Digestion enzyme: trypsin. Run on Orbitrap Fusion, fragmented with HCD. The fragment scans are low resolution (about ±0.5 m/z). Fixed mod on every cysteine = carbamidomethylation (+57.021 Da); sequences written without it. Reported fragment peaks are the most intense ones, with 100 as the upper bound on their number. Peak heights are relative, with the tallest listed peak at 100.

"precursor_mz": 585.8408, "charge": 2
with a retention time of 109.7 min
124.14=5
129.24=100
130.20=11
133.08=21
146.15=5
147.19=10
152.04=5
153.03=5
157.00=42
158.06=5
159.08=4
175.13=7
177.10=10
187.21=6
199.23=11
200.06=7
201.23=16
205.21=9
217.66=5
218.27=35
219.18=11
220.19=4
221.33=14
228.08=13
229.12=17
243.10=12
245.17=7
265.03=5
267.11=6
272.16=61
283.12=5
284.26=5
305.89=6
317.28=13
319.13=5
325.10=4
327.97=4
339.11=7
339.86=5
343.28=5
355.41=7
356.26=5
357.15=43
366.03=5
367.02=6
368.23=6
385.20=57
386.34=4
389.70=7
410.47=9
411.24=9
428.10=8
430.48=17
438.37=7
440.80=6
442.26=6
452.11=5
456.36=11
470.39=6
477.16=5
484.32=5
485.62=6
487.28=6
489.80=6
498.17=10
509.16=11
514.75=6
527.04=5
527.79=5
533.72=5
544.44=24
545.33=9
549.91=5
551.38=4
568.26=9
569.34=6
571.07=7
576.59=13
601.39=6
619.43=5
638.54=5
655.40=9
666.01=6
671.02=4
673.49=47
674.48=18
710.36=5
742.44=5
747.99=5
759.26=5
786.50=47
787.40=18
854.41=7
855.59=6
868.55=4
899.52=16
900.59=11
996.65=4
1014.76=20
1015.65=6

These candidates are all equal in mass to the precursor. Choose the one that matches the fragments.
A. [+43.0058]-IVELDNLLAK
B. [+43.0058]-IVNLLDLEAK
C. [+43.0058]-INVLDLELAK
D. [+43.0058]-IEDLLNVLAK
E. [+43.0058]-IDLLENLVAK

E, namely [+43.0058]-IDLLENLVAK.

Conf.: probable
Identified fragments: 129.24 a1, 147.19 y1, 157.00 b1, 201.23 y2-17, 218.27 y2, 272.16 b2, 317.28 y3, 357.15 a3, 385.20 b3, 386.34 b3 iso1, 430.48 y4, 470.39 a4, 498.17 b4, 544.44 y5, 545.33 y5 iso1, 655.40 y6-18, 673.49 y6, 674.48 y6 iso1, 786.50 y7, 787.40 y7 iso1, 854.41 b7, 899.52 y8, 900.59 y8 iso1, 1014.76 y9, 1015.65 y9 iso1